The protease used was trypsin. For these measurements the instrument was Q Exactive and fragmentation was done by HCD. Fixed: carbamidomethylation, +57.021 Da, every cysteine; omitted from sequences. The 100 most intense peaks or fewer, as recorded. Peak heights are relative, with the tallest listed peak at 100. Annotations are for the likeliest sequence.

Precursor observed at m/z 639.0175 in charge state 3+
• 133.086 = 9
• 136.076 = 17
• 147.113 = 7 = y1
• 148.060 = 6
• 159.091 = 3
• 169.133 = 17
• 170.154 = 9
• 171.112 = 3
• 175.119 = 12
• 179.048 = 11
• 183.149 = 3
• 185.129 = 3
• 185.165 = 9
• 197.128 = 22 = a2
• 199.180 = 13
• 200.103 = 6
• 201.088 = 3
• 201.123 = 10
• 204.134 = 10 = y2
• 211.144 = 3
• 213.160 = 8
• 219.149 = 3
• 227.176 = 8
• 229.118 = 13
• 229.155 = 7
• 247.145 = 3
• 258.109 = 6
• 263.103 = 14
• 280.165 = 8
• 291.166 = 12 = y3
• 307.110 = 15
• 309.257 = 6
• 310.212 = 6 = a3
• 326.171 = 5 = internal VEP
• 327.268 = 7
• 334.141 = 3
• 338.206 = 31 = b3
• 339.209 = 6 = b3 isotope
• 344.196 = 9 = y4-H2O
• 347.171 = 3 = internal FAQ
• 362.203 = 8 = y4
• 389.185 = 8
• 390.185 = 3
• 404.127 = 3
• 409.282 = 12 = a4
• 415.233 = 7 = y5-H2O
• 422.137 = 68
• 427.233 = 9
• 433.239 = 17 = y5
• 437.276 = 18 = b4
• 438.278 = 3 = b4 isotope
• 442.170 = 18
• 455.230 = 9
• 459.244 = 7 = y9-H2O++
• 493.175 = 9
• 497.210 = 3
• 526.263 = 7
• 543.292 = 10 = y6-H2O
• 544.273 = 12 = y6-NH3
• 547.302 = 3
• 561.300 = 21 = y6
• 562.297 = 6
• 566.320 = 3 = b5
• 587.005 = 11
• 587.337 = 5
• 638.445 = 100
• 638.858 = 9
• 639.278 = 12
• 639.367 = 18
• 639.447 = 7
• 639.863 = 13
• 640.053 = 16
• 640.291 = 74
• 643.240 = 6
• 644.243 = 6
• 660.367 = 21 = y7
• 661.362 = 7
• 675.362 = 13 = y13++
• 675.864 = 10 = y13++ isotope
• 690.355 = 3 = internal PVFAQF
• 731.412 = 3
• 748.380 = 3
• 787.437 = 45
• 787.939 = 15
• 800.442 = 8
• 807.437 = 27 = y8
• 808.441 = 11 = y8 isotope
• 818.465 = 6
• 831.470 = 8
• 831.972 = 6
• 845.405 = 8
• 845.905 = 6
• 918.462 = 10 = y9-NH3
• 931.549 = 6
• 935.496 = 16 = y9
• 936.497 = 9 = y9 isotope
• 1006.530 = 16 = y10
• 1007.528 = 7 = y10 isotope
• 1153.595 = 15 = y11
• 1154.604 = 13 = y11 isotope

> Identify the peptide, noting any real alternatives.
(pyro)-QILVEPVFAQFVQAASGK
Reliability: firm